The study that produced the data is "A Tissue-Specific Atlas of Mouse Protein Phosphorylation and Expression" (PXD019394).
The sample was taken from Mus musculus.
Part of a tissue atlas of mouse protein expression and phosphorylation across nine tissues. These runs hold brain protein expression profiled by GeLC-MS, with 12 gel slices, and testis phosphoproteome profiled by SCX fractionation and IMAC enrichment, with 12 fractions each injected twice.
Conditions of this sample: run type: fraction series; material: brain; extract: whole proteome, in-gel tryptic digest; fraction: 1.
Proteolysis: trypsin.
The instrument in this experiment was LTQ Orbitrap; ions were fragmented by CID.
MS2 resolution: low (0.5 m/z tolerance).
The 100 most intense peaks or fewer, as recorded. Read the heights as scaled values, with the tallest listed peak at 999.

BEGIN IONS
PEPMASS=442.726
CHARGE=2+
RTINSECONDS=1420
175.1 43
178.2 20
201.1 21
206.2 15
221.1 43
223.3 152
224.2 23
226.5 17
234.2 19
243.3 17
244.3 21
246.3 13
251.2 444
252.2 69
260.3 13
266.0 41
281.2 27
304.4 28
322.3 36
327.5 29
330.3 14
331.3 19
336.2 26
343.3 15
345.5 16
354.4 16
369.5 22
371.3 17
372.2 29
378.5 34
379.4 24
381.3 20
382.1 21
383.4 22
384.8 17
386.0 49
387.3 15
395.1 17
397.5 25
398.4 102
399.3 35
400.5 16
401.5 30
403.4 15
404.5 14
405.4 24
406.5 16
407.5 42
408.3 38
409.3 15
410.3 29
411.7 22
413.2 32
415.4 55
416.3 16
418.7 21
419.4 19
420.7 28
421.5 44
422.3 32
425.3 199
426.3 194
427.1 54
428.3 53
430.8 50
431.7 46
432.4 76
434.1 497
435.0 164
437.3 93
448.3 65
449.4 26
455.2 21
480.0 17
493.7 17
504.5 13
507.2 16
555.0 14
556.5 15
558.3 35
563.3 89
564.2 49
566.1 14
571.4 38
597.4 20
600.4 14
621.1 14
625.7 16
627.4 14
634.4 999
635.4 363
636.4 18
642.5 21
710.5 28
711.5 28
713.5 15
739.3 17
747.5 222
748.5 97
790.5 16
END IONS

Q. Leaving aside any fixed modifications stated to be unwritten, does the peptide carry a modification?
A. Yes. On the peptide: carbamidomethylation on C5.

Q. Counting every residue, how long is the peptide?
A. Peptide length = 7 residues.

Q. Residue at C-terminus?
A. Arginine, i.e. R.

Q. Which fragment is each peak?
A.
mz,ion
634.4,y5
434.1,parent-H2O++
251.2,b2
635.4,y5 13C
747.5,y6
223.3,a2
748.5,y6 13C
437.3,b4
563.3,y4
448.3,y3
175.1,y1
322.3,b3
710.5,b6
449.4,y3 13C

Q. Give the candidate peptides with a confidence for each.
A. HLADC[Carbamidomethyl]IR (confidence 0.99)

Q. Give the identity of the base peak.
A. What appears at m/z 634.4 is y5, namely the last 5 residues (ADCIR), charge 1+.

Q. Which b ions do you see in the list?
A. b2, b3, b4 and b6.

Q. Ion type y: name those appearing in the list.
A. y1, y3, y4, y5 and y6.

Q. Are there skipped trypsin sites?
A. Missed cleavages: none.